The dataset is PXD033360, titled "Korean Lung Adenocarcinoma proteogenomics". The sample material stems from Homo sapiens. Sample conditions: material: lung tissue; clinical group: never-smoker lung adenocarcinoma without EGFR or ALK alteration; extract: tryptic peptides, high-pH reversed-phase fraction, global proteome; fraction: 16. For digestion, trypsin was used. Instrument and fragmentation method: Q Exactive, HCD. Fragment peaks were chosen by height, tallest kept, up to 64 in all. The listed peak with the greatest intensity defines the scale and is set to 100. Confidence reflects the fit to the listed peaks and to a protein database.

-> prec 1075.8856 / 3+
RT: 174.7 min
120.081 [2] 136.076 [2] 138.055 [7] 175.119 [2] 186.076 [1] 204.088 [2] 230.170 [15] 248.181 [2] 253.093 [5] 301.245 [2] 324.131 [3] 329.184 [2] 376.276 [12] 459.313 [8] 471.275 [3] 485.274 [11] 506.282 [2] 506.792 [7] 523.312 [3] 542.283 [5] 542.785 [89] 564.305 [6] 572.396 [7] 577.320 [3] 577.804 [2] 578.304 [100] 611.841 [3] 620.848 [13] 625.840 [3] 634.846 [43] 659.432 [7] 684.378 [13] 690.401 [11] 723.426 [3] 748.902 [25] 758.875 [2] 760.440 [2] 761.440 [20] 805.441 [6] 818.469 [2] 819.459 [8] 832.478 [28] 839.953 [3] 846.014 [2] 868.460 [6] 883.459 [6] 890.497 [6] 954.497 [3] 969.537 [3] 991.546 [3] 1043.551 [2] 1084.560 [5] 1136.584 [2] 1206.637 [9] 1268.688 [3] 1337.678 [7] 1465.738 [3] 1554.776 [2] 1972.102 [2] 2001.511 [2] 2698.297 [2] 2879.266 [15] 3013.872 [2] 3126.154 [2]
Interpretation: [TMT6plex]-FEALAAHDALVELSGAMNTTAC[Carbamidomethyl]SLM[Oxidation]K[TMT6plex] (confident)
Mods: a TMT 6/10/11-plex tag on the N-terminus, carbamidomethylation on C22, oxidation on M25 and a TMT 6/10/11-plex tag on K26; Intensity explained: 84%; Bond coverage: 17 of 25; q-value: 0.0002; Taxon: Homo sapiens; Measured neutral mass: 3224.635 Da; Residues the ladder does not order: F1-E2, S14-T20, S23-L24
Labelled peaks:
120.081	immonium F
230.170	cleaved tag
253.093	int HD
324.131	int AHD
329.184	int LSGA
376.276	y_1
459.313	y_2-CH4SO
485.274	b_7^2
506.282	b_2
523.312	y_2
542.785	b_8^2
572.396	y_3-CH4SO
577.320	b_3
578.304	b_9^2
625.840	b_10-H2O^2
634.846	b_10^2
659.432	y_4-CH4SO
684.378	b_11^2
690.401	b_4
723.426	y_4
748.902	b_12^2
761.440	b_5
805.441	b_13^2
819.459	y_5-CH4SO
832.478	b_6
839.953	b_14-H2O^2
868.460	b_15-H2O^2
883.459	y_5
890.497	y_6-CH4SO
954.497	y_6
969.537	b_7
991.546	y_7-CH4SO
1084.560	b_8
1136.584	b_20^2
1206.637	y_9-CH4SO
1268.688	b_10
1337.678	y_10-CH4SO
1465.738	y_12-CH4SO